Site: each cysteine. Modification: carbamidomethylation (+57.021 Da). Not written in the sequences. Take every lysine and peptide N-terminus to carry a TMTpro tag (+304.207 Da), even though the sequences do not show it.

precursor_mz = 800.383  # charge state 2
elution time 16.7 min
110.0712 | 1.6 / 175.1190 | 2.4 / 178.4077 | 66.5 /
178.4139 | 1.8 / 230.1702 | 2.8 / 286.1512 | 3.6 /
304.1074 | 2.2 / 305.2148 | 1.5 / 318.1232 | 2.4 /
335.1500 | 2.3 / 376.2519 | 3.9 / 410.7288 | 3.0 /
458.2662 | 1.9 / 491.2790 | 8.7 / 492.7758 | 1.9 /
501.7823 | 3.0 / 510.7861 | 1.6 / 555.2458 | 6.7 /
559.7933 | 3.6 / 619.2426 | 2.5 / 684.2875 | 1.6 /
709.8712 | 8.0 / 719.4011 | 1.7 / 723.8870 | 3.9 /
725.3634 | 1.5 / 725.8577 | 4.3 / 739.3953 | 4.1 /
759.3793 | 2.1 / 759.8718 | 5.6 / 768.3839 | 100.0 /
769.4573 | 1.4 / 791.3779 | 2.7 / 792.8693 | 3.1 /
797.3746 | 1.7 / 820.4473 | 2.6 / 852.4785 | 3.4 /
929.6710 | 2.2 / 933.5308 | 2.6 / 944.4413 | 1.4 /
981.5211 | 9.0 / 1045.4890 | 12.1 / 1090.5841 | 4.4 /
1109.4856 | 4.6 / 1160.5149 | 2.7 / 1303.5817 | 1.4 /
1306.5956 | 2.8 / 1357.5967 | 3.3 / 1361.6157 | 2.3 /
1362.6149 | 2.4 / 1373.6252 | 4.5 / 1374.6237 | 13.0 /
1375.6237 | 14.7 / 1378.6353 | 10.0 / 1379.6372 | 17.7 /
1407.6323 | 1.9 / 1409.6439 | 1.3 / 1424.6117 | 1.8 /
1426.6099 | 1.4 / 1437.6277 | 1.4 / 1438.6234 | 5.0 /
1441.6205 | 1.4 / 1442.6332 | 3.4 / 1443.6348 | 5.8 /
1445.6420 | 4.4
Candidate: ADTFLEHM(ox)CR 0.90
PTMs: oxidation on M8
Formula: C61[13C]7H107N17[15N]2O21S2
Cleavages seen: 8 of 9
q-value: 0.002
Species: Homo sapiens
Observed mass: 1598.751 Da
Peptide ends: one end was not made by the enzyme
Residues the ladder does not order: T3-F4
Interpreted peaks:
110.0712 | 1.6 (H immonium) / 175.1190 | 2.4 (y1) / 178.4077 | 66.5 (n/a) /
178.4139 | 1.8 (n/a) / 230.1702 | 2.8 (n/a) / 286.1512 | 3.6 (n/a) /
304.1074 | 2.2 (n/a) / 305.2148 | 1.5 (cleaved tag) / 318.1232 | 2.4 (y2-NH3) /
335.1500 | 2.3 (y2) / 376.2519 | 3.9 (b1) / 410.7288 | 3.0 (n/a) /
458.2662 | 1.9 (n/a) / 491.2790 | 8.7 (b2) / 492.7758 | 1.9 (n/a) /
501.7823 | 3.0 (n/a) / 510.7861 | 1.6 (n/a) / 555.2458 | 6.7 (y8^2) /
559.7933 | 3.6 (b7^2) / 619.2426 | 2.5 (y4) / 684.2875 | 1.6 (y5-CH4SO) /
709.8712 | 8.0 (n/a) / 719.4011 | 1.7 (n/a) / 723.8870 | 3.9 (n/a) /
725.3634 | 1.5 (n/a) / 725.8577 | 4.3 (n/a) / 739.3953 | 4.1 (b4) /
759.3793 | 2.1 (n/a) / 759.8718 | 5.6 (n/a) / 768.3839 | 100.0 (precursor-CH4SO^2) /
769.4573 | 1.4 (n/a) / 791.3779 | 2.7 (precursor-H2O^2) / 792.8693 | 3.1 (n/a) /
797.3746 | 1.7 (y6-CH4SO) / 820.4473 | 2.6 (n/a) / 852.4785 | 3.4 (b5) /
929.6710 | 2.2 (n/a) / 933.5308 | 2.6 (n/a) / 944.4413 | 1.4 (y7-CH4SO) /
981.5211 | 9.0 (b6) / 1045.4890 | 12.1 (y8-CH4SO) / 1090.5841 | 4.4 (n/a) /
1109.4856 | 4.6 (y8) / 1160.5149 | 2.7 (y9-CH4SO) / 1303.5817 | 1.4 (n/a) /
1306.5956 | 2.8 (n/a) / 1357.5967 | 3.3 (n/a) / 1361.6157 | 2.3 (n/a) /
1362.6149 | 2.4 (n/a) / 1373.6252 | 4.5 (n/a) / 1374.6237 | 13.0 (n/a) /
1375.6237 | 14.7 (n/a) / 1378.6353 | 10.0 (n/a) / 1379.6372 | 17.7 (n/a) /
1407.6323 | 1.9 (b9-H2O) / 1409.6439 | 1.3 (n/a) / 1424.6117 | 1.8 (n/a) /
1426.6099 | 1.4 (n/a) / 1437.6277 | 1.4 (n/a) / 1438.6234 | 5.0 (n/a) /
1441.6205 | 1.4 (n/a) / 1442.6332 | 3.4 (n/a) / 1443.6348 | 5.8 (n/a) /
1445.6420 | 4.4 (n/a)

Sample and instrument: The sample was obtained from Homo sapiens. Sample conditions: strain: HCT116; material: cell lysate; extract: soluble fraction after 48-58 °C heat gradient; multiplexed treatments: water control, O-acetyl-ADP-ribose, ADP-ribose, nicotinamide, NAD, AMP (1 mM each). Cleavage enzyme: trypsin. MS2 spectra: HCD, acquired on Orbitrap Fusion Lumos.